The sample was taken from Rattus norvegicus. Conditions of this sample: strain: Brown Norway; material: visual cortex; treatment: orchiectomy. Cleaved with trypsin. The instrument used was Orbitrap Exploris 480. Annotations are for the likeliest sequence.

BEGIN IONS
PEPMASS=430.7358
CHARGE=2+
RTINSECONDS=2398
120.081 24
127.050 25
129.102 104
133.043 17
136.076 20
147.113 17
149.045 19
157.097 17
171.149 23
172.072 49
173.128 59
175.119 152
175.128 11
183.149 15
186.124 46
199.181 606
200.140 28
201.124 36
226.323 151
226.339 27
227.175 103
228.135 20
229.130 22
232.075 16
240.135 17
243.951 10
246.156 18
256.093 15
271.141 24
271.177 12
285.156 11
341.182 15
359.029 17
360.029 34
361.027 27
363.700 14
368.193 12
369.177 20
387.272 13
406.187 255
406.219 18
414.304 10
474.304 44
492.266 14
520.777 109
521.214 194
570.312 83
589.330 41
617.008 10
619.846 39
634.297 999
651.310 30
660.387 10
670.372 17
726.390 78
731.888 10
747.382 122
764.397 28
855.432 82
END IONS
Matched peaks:
ion	m/z
y1 +R	175.119
y2 +A	246.156
y3 +C(cam)	406.187
y4 +D	521.214
y5 +L	634.297
y6 +I	747.382
b2 +LI	227.175
y2-NH3	229.130
a2	199.181
internal C(cam)A	232.075
immonium C(cam)	133.043
Likeliest peptide: LILDC(cam)AR (98%)
Chemical formula: C36H65N11O11S
Precursor error: -1.8 ppm
Backbone bonds with an ion: 6 of 6
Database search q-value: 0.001
Precursor neutral mass: 859.457 Da
Probably co-isolated: VGNLTVVGKEHDSVLR (4+, m/z 431.49): b2 157.097, b3 271.141, y3 387.272, y4 474.304, y5 589.330, y6 726.390, y7 855.432